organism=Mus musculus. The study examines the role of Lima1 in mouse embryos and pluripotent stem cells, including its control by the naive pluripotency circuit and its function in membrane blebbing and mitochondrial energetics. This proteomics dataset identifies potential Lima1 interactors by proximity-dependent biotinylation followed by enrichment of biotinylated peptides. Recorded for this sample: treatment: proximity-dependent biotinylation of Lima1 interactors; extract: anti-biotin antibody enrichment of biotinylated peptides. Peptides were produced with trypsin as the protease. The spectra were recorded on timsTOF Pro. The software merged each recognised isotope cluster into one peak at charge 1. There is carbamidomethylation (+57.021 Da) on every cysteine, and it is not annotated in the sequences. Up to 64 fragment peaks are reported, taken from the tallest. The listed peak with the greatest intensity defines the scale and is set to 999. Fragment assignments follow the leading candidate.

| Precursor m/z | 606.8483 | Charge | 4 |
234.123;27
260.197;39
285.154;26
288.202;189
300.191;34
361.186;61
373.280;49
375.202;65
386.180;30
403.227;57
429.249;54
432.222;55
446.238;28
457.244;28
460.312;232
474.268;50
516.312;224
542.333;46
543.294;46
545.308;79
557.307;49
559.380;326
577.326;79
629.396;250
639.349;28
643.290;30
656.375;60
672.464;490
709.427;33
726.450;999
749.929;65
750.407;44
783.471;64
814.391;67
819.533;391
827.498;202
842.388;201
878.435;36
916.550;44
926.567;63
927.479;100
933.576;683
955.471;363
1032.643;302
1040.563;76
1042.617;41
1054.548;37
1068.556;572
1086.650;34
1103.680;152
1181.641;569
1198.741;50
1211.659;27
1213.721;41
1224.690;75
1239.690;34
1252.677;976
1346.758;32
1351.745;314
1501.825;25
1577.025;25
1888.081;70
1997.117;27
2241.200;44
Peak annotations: y_2+ +LR = 288.202, y_3+ +D = 403.227, y_4+ +I = 516.312, y_5+ +L = 629.396, y_6+ +P = 726.450, y_7+ +T = 827.498, y_8+ +V = 926.567, b_5+ = 643.290, b_6++ +Q = 386.180, b_7+ +A = 842.388, b_8+ +L = 955.471, b_9+ +L = 1068.556, b_10+ +L = 1181.641, b_11+ +A = 1252.677, b_12+ +V = 1351.745, y_6-NH3+ = 709.427, a_7+ = 814.391, a_8+ = 927.479, a_9+ = 1040.563, a_11+ = 1224.690
Putative peptide: YEGRHQALLLAVFVTPLIDLR - 0.99
Monoisotopic mass: 2423.3689 Da | Intensity explained: 56% | Bond coverage: 15 of 20 | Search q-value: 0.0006 | Precursor neutral mass: 2423.364 Da